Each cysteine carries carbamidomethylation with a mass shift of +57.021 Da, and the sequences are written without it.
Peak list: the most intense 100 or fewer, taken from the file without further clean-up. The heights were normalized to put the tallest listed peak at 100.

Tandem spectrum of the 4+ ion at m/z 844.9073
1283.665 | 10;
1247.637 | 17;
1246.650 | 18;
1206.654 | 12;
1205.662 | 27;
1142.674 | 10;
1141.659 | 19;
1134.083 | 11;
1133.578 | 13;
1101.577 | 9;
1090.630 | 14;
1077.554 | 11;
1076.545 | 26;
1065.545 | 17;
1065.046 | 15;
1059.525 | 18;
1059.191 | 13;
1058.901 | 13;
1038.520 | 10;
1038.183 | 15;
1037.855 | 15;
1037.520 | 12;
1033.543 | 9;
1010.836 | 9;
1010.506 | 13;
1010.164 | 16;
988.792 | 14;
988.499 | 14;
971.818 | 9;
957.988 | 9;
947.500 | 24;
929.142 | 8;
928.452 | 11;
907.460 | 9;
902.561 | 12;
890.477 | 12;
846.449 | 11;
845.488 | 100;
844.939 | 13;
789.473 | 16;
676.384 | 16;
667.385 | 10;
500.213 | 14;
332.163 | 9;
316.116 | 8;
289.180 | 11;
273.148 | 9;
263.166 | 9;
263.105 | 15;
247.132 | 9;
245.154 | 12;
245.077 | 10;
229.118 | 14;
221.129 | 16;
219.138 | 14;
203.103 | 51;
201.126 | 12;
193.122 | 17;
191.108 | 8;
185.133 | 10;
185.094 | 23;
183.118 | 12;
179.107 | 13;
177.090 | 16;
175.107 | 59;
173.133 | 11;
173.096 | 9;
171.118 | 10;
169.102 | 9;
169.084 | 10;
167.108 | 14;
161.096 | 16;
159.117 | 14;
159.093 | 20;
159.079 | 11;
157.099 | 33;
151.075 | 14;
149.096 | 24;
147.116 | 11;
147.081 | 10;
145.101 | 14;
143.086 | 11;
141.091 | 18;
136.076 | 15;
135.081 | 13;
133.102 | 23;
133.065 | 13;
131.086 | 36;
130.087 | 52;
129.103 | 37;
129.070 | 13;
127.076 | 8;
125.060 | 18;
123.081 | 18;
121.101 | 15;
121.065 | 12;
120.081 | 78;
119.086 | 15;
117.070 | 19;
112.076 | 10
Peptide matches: {"TTFDEAM(ox)ADLHTLSEDSYKDSTLIM(ox)QLLR": "almost certain, 99%"}
Precursor error: +4.5 ppm
Bonds covered: 12 of 28
From protein: 14-3-3 protein sigma (SFN, P31947)
Neutral mass: 3375.600 Da
What each peak is:
120.081 imm F
175.107 a2
203.103 b2
1205.662 y10
185.094 b2-H2O
1141.659 y10-CH4SO
1065.545 y18(2+) 13C
1247.637 y21(2+)
676.384 y5
789.473 y6
136.076 imm Y
1065.046 y18(2+)
1090.630 y9
1133.578 y19(2+)
902.561 y7
1134.083 y19(2+) 13C
928.452 y24(3+)
667.385 y11(2+)
1101.577 y19-CH4SO(2+)
332.163 b3-H2O
957.988 y16(2+)
316.116 int DEA

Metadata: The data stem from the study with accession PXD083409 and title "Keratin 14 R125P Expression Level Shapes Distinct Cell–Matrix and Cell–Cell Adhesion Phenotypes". Derived from Homo sapiens. Sample conditions: material: integrin adhesion complexes from keratinocytes; time: 72 h culture; extract: DTBP-crosslinked integrin adhesion complex isolation, in-gel trypsin digestion. Digestion protease: trypsin. Acquired on Q Exactive HF.